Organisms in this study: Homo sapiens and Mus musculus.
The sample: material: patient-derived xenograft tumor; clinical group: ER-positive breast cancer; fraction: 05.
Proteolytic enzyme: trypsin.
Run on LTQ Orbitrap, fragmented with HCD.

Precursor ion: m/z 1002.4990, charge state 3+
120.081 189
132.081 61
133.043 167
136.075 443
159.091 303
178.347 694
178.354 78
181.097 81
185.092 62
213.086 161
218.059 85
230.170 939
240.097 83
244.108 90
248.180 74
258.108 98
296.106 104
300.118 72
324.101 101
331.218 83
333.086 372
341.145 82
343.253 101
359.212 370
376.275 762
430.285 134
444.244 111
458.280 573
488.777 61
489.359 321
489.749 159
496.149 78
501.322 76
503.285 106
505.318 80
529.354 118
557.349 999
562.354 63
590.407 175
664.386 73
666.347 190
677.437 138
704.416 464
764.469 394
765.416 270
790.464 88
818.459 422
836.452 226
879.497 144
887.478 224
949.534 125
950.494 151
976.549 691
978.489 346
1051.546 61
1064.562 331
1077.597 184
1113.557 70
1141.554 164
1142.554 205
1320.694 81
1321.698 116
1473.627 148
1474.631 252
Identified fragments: 120.08: Imm-F; 133.04: Imm-C(cam); 136.08: Imm-Y; 159.09: Imm-W; 185.09: int PD-28; 213.09: int PD; 218.06: int C[Carbamidomethyl]G; 230.17: intact tag; 244.11: int GW; 296.11: int C[Carbamidomethyl]Y-28; 300.12: int PDS; 324.10: int C[Carbamidomethyl]Y; 331.22: a1; 333.09: int C[Carbamidomethyl]GD; 359.21: b1; 376.28: y1; 430.29: a2; 458.28: b2; 488.78: y7^2; 489.36: y2; 496.15: int YC[Carbamidomethyl]GD; 529.35: a3; 557.35: b3; 590.41: y3; 677.44: y4; 704.42: b4; 764.47: y5; 790.46: a5; 818.46: b5; 879.50: y6; 950.49: a6; 976.55: y7; 978.49: b6; 1077.60: y8; 1113.56: a7; 1141.55: b7; 1142.55: b7+i; 1320.69: y10; 1321.70: y10+i; 1473.63: b10; 1474.63: b10+i
Rank 1: [TMT6plex]-EVVFNC[Carbamidomethyl]YC[Carbamidomethyl]GDVIGWTPDSSTLK[TMT6plex]
Est. probability: 0.60
Alternative assignments: [TMT6plex]-EVVFNC[Carbamidomethyl]YC[Carbamidomethyl]GDVIGWTPDSSTIK[TMT6plex] [0.40]
The I/L forms fit the peaks equally well.